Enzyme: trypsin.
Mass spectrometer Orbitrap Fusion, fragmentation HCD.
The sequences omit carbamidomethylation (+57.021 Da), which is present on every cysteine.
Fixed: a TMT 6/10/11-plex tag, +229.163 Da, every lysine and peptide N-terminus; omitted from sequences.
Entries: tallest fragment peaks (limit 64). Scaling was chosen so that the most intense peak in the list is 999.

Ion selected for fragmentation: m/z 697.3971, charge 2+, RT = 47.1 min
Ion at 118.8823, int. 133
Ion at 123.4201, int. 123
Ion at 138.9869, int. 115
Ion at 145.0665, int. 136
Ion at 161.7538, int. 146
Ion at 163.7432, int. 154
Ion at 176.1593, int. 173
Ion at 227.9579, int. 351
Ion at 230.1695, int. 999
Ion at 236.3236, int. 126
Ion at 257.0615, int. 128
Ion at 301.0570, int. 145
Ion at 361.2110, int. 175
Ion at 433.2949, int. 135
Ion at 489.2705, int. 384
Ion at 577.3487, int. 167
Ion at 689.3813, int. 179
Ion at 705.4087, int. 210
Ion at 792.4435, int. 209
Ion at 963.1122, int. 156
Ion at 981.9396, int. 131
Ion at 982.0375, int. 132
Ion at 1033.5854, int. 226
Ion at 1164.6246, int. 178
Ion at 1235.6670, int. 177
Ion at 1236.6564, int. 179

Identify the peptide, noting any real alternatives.
* MQISGAGSGK - confident

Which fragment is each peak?
whole tag at 230.1695 | b2 at 489.2705 | y9 at 1033.5854 | y6 at 705.4087 | y7 at 792.4435 | b4 at 689.3813 | b1 at 361.2110 | y4 at 577.3487 | y2 at 433.2949

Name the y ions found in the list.
y2, y4, y6, y7 and y9.

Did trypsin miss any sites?
It has none.

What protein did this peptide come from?
Mitochondrial 2-oxoglutarate/malate carrier protein (Dmel\CG1907, Q9VAJ9), residues 45 to 54.